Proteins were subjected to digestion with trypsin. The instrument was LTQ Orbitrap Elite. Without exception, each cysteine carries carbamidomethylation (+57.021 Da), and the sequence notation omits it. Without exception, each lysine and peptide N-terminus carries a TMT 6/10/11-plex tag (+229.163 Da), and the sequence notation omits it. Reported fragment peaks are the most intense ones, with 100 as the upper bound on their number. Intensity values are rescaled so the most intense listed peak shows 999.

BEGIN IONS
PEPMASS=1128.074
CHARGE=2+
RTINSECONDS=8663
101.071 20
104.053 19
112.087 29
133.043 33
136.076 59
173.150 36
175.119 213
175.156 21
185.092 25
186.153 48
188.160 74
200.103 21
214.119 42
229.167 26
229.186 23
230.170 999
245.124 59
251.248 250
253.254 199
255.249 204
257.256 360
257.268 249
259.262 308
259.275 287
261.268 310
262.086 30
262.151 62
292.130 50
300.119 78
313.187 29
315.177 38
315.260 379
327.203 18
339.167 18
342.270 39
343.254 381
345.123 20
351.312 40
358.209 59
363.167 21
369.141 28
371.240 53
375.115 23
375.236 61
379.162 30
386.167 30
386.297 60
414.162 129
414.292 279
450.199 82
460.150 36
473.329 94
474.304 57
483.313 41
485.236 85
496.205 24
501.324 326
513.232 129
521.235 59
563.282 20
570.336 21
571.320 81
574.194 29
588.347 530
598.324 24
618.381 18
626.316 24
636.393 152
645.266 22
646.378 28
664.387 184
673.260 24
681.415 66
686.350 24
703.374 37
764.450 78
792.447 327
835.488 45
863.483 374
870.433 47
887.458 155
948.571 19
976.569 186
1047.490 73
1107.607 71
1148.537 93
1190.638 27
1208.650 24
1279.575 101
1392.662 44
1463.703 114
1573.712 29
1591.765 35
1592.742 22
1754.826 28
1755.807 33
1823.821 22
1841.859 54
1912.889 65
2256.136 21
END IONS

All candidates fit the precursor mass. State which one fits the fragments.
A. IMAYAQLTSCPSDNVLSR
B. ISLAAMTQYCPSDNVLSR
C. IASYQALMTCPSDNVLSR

C: IASYQALMTCPSDNVLSR.

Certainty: confident
Ion assignments: 101.071 = Q immonium | 104.053 = M immonium | 112.087 = R-NH3 immonium | 133.043 = C(cam) immonium | 136.076 = Y immonium | 175.119 = y1 | 185.092 = internal PS | 200.103 = internal QA | 214.119 = internal NV | 230.170 = cleaved tag | 245.124 = y2-NH3 | 262.086 = internal TC | 262.151 = y2 | 292.130 = internal YQ | 300.119 = internal PSD | 313.187 = internal QAL | 315.260 = a1 | 327.203 = internal NVL | 343.254 = b1 | 345.123 = internal CPS | 358.209 = y3-NH3 | 363.167 = internal YQA | 375.236 = y3 | 379.162 = internal SYQ | 386.297 = a2 | 414.162 = internal PSDN | 414.292 = b2 | 450.199 = internal ASYQ | 460.150 = internal CPSD | 473.329 = a3 | 474.304 = y4 | 483.313 = b3-H2O | 501.324 = b3 | 513.232 = internal PSDNV | 570.336 = y5-H2O | 571.320 = y5-NH3 | 588.347 = y5 | 626.316 = internal PSDNVL | 636.393 = a4 | 646.378 = b4-H2O | 664.387 = b4 | 686.350 = y6-NH3 | 703.374 = y6 | 764.450 = a5 | 792.447 = b5 | 835.488 = a6 | 863.483 = b6 | 870.433 = y8-NH3 | 887.458 = y8 | 948.571 = a7 | 976.569 = b7 | 1047.490 = y9 | 1107.607 = b8 | 1148.537 = y10 | 1190.638 = b9-H2O | 1208.650 = b9 | 1279.575 = y11 | 1392.662 = y12 | 1463.703 = y13 | 1591.765 = y14 | 1754.826 = y15 | 1841.859 = y16 | 1912.889 = y17